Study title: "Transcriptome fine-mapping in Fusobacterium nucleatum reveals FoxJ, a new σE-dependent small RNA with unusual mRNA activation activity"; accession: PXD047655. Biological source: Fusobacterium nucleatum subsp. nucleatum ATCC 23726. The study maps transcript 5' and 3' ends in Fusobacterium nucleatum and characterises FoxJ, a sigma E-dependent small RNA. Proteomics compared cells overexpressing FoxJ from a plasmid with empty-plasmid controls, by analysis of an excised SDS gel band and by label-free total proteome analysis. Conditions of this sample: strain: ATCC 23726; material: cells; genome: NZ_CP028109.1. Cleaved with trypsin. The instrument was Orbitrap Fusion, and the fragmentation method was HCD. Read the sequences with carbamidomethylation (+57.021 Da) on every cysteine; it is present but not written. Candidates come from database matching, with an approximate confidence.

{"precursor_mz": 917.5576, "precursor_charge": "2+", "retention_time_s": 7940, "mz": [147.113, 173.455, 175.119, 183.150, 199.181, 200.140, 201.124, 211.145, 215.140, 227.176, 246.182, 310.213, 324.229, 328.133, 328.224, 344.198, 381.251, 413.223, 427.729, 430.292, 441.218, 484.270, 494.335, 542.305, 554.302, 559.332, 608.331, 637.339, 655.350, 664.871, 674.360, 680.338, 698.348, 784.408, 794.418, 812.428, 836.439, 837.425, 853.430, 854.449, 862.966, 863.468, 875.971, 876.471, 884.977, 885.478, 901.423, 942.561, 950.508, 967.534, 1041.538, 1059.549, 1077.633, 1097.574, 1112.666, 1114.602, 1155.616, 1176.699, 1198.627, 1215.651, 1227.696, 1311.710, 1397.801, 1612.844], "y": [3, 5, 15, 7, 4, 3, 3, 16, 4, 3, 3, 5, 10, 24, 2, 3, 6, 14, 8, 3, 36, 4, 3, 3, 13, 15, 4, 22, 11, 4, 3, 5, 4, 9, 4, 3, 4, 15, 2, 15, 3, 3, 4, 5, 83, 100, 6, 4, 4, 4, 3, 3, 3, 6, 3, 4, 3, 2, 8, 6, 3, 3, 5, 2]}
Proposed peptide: IPLIGIN[Deamidated]GLGGAVIDAIVK (0.90)
PTMs: deamidation on N7
Molecular formula: C85H148N20O24
Theoretical neutral mass: 1833.0975 Da
Bond coverage: 11 of 18
Protein match: DNA polymerase III PolC-type (polC, D5RFY0)
Residues: 1391-1409
Neutral mass: 1833.101 Da
Residues the ladder does not order: I1-P2, G8-L9, G10-A12, I14-I17
Ions assigned:
m/z 147.113: y1
m/z 183.150: a2
m/z 211.145: b2
m/z 246.182: y2
m/z 324.229: b3
m/z 494.335: b5
m/z 942.561: y10
m/z 1077.633: b12
m/z 1112.666: y12
m/z 1176.699: b13
m/z 1227.696: y13
m/z 1397.801: y15